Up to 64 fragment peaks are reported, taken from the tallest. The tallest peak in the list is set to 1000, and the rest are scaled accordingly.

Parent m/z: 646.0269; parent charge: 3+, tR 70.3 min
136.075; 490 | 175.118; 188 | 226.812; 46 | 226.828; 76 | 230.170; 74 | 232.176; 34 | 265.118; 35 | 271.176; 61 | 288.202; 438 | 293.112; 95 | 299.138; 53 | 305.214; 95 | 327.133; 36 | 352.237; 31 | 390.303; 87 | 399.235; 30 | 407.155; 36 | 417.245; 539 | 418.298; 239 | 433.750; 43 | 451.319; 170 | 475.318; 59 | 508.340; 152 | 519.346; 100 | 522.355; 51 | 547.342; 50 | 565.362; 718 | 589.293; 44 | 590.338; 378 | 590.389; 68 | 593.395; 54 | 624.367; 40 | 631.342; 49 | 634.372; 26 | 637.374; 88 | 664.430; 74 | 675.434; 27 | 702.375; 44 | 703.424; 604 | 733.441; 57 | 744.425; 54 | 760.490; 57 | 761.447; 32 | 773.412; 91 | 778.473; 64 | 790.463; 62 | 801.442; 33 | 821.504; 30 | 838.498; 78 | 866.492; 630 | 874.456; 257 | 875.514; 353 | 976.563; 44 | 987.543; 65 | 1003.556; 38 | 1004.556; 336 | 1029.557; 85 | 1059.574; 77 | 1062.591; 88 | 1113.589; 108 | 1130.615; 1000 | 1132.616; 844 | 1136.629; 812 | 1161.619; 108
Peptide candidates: {"(+304.21)-GIDIYYENVGGK(+304.21)": "95%"}
Elemental formula: C76[13C]14H140N16[15N]4O26 | Share of listed intensity explained: 30% | Bonds covered: 9 of 11 | Neutral mass: 1935.059 Da | Residues whose order the peaks leave open: G1-I2, D3-I4
Labelled peaks: y(3) (565.362), b(5) (866.492), b(4) (703.424), imm(Y) (136.075), y(1) (451.319), y(2) (508.340), whole tag (305.214), b(6) (1029.557), a(5) (838.498), y(4) (664.430), y(5) (778.473), b(2) (475.318), internal YEN (407.155), y(5)-NH3 (761.447), a(4) (675.434)
Another precursor seems to contribute: (+304.21)-LTALGDELR, 2+, precursor 646.38. Ions: y(1) (175.118), y(2) (288.202), y(3) (417.245), b(2) (519.346), y(5) (589.293), y(6) (702.375), b(5) (760.490), y(7) (773.412), y(8) (874.456), b(6) (875.514), b(7) (1004.556)

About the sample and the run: Cleavage enzyme: trypsin. Note that the instrument was Orbitrap Fusion Lumos.